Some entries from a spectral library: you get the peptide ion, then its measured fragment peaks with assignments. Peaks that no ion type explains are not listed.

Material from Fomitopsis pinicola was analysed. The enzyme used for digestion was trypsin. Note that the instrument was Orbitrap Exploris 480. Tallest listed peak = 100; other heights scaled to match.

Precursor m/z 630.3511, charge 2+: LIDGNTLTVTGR
175.119 (35) <y1>
199.181 (85) <a2>
333.188 (19) <y3>
432.254 (17) <y4>
533.305 (18) <y5>
747.441 (19) <y7>
918.509 (34) <y9>
1016.509 (23) <y10-NH3>
1033.526 (100) <y10>
Estimated confidence: 99%